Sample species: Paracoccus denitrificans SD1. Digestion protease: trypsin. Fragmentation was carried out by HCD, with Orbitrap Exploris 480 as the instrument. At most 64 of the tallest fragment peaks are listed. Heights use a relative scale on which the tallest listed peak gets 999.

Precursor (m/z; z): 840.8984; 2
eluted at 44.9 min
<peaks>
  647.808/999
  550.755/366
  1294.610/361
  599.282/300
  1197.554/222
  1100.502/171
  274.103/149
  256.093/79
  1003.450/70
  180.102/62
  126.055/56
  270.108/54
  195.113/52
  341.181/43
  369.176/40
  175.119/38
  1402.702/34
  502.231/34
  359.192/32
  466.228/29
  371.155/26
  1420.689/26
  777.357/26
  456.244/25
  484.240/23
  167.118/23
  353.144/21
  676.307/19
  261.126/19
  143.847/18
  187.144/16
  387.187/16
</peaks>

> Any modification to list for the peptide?
None to report.

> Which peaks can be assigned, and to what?
int(PP-CO) (167.118), y1 (175.119), int(PP) (195.113), b3-H2O (256.093), b3 (274.103), a4 (359.192), b4-H2O (369.176), b4 (387.187), a5 (456.244), b5-H2O (466.228), b5 (484.240), y9++ (502.231), y10++ (550.755), y11++ (599.282), y12++ (647.808), y6 (676.307), y7 (777.357), y9 (1003.450), y10 (1100.502), y11 (1197.554), y12 (1294.610)

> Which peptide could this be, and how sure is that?
GDTLPPPPETPMSADR [99%]

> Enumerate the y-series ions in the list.
y1, y6, y7, y9, y10, y11 and y12.

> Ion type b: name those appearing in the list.
b3, b4 and b5.